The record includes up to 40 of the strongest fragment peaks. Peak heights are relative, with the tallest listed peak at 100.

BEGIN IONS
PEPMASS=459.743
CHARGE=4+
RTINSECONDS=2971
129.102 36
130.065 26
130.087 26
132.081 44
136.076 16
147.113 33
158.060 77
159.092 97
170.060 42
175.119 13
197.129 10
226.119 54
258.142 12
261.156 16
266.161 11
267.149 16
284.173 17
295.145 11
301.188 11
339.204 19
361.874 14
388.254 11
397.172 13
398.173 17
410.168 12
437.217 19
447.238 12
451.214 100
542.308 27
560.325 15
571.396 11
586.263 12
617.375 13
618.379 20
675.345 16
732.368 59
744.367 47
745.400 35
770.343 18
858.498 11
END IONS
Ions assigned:
- 147.113: y1+
- 261.156: y2+
- 858.498: y7+
- 542.308: y9++
- 361.874: y9+++
- 295.145: b2+
- 410.168: b3+
- 129.102: y1-H2O+
- 130.087: y1-NH3+
- 267.149: a2+
Leading candidate: FFDTEIPQLPHHINK
Probability: 99%
Modified residues: none
Formula: C86H126N22O23
Calculated monoisotopic mass: 1834.9366 Da
Matched intensity: 19%
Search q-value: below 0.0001

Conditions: Organism of origin: Maribacter sp. MAR_2009_72. Sample conditions: strain: MAR_2009_72 (DSM 29384); material: cells; medium: HaHa_100V with 0.3 g/L casamino acids; treatment: galactose; dose: 2 g/L; time: harvest at OD600 0.25. Protein cleavage by trypsin. Spectra from Q Exactive HF, fragmentation method HCD.